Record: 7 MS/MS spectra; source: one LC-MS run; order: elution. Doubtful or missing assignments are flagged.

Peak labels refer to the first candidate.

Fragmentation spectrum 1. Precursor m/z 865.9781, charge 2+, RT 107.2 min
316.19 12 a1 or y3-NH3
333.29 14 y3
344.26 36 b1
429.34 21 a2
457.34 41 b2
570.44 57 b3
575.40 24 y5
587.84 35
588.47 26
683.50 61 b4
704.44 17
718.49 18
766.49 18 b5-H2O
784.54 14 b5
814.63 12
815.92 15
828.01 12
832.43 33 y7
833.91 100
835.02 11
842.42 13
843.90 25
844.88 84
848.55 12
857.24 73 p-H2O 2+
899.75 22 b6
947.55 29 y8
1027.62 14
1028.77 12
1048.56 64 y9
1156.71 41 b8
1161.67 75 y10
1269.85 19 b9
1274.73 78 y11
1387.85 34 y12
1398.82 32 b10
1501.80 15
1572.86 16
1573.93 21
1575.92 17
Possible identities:
- (+229.16)-NILLTN(+0.98)EQLESAR: favoured, 80%
- (+229.16)-NILLTNEQ(+0.98)LESAR: outside chance, 20%
Protein match: Sideroflexin-1 (SFXN1, Q9H9B4)

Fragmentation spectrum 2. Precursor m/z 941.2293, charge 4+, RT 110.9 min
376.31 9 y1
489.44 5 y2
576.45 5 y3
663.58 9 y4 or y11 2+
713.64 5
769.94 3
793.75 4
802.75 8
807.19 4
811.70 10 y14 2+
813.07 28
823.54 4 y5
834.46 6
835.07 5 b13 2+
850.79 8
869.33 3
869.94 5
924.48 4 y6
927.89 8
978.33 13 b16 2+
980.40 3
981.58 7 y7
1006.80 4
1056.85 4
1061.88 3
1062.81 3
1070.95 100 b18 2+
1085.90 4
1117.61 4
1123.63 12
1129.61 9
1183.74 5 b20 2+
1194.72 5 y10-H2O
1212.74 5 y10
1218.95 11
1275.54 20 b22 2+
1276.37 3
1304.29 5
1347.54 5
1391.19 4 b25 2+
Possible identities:
- (+229.16)-VM(+15.99)SNLVEHN(+0.98)GVLESEAGQPQALGSSGTC(+57.02)SSLK(+229.16): uncertain, 40%
- (+229.16)-VM(+15.99)SNLVEHNGVLESEAGQPQALGSSGTC(+57.02)SSLK(+229.16) as its M+1 isotope: outside chance, 35%
- (+229.16)-VM(+15.99)SN(+0.98)LVEHNGVLESEAGQPQALGSSGTC(+57.02)SSLK(+229.16): outside chance, 10%
Protein match: Ribosomal RNA processing protein 1 homolog B (RRP1B, Q14684)

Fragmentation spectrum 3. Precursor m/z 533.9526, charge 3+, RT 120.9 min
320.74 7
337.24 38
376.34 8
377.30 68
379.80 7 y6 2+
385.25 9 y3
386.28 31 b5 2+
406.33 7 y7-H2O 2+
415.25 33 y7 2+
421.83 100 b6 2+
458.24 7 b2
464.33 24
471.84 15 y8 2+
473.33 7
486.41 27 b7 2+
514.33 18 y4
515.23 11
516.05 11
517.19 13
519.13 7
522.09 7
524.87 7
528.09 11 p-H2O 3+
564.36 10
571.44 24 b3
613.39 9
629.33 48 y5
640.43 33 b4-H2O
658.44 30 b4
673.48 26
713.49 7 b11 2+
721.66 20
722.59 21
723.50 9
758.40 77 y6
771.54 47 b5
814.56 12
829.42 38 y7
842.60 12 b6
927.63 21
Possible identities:
- (+229.16)-DIISIAEDED(-18.01)LR: favoured, 70%
- (+229.16)-DIISIAEDE(-18.01)DLR: outside chance, 10%
- (+229.16)-DIISIAED(-18.01)EDLR: outside chance, 5%
Protein match: X-ray repair cross-complementing protein 6 (XRCC6, P12956)

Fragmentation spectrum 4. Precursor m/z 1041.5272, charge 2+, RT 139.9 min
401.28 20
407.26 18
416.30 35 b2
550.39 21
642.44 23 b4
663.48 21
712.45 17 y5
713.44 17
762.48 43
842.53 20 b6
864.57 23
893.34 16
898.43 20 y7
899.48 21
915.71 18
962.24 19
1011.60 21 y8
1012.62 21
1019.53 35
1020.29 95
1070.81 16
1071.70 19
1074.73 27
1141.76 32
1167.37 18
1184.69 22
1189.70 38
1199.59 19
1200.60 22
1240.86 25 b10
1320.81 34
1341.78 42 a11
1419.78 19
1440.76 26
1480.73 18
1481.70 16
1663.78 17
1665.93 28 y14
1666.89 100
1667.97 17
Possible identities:
- (+229.16)-GEPEVTVEIGETYLC(+57.02)R as its M+1 isotope: probable, 85%
Calculated mass: 2080.0350 Da
Protein match: Histone acetyltransferase KAT8 (KAT8, Q9H7Z6)
Stretches of unproven order: G1-E2, P3-E4, V5-T6, V7-E8, T12-R16

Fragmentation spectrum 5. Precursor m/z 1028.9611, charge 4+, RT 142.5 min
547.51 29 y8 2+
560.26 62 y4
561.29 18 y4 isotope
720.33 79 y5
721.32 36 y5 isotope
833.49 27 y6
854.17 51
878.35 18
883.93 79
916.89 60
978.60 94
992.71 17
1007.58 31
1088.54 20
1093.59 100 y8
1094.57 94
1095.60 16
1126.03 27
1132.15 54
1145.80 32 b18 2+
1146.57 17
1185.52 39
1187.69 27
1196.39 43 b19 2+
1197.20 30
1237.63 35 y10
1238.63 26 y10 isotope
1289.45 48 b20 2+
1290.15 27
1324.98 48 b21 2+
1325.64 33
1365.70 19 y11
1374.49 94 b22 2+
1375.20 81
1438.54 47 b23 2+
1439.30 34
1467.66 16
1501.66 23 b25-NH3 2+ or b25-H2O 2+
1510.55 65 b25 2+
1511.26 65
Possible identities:
- (+229.16)-EPVTTPC(+57.02)GHNFC(+57.02)GSC(+57.02)LNETWAVQGSPYLC(+57.02)PQC(+57.02)R as its M+1 isotope: uncertain, 40%
- (+229.16)-EPVTTPC(+57.02)GHN(+0.98)FC(+57.02)GSC(+57.02)LNETWAVQGSPYLC(+57.02)PQC(+57.02)R: outside chance, 25%
- (+229.16)-EPVTTPC(+57.02)GHNFC(+57.02)GSC(+57.02)LN(+0.98)ETWAVQGSPYLC(+57.02)PQC(+57.02)R: outside chance, 25%
Protein match: E3 ubiquitin/ISG15 ligase TRIM25 (TRIM25, Q14258)

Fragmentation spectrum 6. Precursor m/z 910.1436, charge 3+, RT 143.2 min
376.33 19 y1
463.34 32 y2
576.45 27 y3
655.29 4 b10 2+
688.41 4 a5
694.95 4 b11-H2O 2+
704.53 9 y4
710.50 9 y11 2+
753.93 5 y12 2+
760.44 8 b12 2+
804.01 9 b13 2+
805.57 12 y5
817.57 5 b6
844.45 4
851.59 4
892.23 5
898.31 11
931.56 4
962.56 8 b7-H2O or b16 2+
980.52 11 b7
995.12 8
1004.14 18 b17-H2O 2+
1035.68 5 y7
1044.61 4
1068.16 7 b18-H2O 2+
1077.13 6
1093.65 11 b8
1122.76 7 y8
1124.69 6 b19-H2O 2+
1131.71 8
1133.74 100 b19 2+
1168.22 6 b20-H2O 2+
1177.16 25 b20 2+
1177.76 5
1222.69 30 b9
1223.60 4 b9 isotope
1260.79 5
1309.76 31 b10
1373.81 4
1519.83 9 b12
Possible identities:
- (+229.16)-PC(+57.02)AGTTYLESPLSSETTQLSK(+229.16): secure, 99%
Calculated mass: 2727.4043 Da
Error: +1.7 ppm
Protein match: Small ribosomal subunit protein uS17m (MRPS17, Q9Y2R5)
Stretches of unproven order: P1-T6, P11-L12, E15-T16

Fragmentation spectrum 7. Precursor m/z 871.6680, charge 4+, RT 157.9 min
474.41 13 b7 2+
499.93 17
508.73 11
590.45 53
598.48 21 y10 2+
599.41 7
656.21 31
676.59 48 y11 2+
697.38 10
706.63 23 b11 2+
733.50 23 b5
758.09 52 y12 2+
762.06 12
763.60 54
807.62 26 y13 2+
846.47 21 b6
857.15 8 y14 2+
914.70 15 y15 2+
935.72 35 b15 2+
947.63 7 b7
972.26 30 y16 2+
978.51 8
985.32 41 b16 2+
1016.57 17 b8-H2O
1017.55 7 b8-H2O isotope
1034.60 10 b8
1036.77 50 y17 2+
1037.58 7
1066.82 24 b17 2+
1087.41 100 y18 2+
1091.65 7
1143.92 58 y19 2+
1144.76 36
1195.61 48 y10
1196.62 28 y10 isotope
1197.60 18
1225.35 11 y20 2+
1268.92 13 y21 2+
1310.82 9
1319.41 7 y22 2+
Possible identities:
- (+229.16)-TDTGEITSYITEDDVVYRPGDC(+57.02)VYIESR as its M+1 isotope: secure, 99%
Calculated mass: 3481.6398 Da
Protein match: Arginine-glutamic acid dipeptide repeats protein (RERE, Q9P2R6)
Stretches of unproven order: T1-E5, P19-R28

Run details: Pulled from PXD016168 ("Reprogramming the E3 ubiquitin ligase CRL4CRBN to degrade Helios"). The sample analysed here came from Homo sapiens. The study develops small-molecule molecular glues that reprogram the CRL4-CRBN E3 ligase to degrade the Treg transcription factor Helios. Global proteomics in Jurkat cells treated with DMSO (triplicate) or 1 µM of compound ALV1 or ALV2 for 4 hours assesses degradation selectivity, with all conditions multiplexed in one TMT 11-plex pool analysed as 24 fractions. Recorded for this sample: run type: fraction series; strain: Jurkat; material: cells; health: T-cell acute lymphoblastic leukemia cell line; time: 4 hours; tmt channels: vehicle (DMSO) x3, ALV1 1 µM, ALV2 1 µM; fraction: 12. The digest was prepared with trypsin. Instrument: Orbitrap Fusion Lumos (fragmentation by CID). Low-resolution MS/MS; allow 0.5 m/z on fragment masses.